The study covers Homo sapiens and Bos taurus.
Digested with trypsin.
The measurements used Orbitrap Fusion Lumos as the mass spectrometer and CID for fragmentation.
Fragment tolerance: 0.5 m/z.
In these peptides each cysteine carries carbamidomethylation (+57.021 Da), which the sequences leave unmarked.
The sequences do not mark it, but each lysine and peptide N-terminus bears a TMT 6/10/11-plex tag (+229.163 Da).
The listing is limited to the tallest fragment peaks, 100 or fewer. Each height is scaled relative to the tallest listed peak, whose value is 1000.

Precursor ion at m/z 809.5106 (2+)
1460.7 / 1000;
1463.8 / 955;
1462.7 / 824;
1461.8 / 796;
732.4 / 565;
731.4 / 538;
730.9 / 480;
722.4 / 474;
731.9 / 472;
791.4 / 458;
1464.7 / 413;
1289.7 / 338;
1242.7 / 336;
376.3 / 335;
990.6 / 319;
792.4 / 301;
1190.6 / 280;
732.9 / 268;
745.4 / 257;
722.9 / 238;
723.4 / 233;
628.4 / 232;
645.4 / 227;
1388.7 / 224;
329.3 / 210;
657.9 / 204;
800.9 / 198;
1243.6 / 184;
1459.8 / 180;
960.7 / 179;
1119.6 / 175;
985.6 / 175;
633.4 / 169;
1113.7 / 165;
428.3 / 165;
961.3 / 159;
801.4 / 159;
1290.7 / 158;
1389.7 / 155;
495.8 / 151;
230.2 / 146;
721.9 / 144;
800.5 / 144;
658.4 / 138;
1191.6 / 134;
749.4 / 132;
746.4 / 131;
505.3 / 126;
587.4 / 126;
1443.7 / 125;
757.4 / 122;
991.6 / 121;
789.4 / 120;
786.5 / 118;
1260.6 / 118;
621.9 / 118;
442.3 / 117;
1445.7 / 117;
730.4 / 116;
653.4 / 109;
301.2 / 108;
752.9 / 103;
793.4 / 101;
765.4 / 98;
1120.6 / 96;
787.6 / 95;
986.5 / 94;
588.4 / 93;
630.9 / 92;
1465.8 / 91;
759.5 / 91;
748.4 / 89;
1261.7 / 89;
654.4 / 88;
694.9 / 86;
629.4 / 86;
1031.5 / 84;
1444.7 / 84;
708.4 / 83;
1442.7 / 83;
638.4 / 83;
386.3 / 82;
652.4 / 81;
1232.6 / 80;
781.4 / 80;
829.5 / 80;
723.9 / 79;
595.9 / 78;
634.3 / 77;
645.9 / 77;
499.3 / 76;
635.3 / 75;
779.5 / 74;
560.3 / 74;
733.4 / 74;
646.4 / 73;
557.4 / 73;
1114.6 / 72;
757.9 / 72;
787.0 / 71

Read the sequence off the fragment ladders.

For the precursor at m/z 809.5106 in charge state 2+, the neutral mass is 1617.007 Da.

Start at 19.018 (water plus a proton) and follow the y series from the C-terminus:
y1 376.3: +357.3 = K(+229.16)
y2 505.3: +129.0 = E
y3 633.4: +128.1 = Q
y4 990.6: +357.2 = K(+229.16)
y5 1119.6: +129.0 = E
y6 1190.6: +71.0 = A
y7 1289.7: +99.1 = V
Remaining mass between the last y ion and MH+: 328.3 = V with the terminal +229.16

Reading from the N-terminal end, the b series starts at a proton (1.007):
b1 329.3: +328.3 = V with the terminal +229.16
b2 428.3: +99.0 = V
b3 499.3: +71.0 = A
b4 628.4: +129.1 = E
b5 985.6: +357.2 = K(+229.16)
b6 1113.7: +128.1 = Q
b7 1242.7: +129.0 = E
Final b -> MH+ less water: 357.3 = K(+229.16)

The match is the peptide VVAEKQEK. Its calculated mass is 1617.007 Da.

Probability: 0.99
Identified fragments: 376.3 y1 +K; 505.3 y2 +E; 633.4 y3 +Q; 990.6 y4 +K; 495.8 y4++; 1119.6 y5 +E; 560.3 y5++; 1190.6 y6 +A; 595.9 y6++; 1289.7 y7 +V; 645.4 y7++; 329.3 b1 +V; 428.3 b2 +V; 499.3 b3 +A; 628.4 b4 +E; 985.6 b5 +K; 1113.7 b6 +Q; 557.4 b6++; 1242.7 b7 +E; 301.2 a1; 800.5 precursor-H2O++; 629.4 b4 iso1; 634.3 y3 iso1; 986.5 b5 iso1; 991.6 y4 iso1; 1114.6 b6 iso1; 1120.6 y5 iso1; 1191.6 y6 iso1; 1243.6 b7 iso1; 1290.7 y7 iso1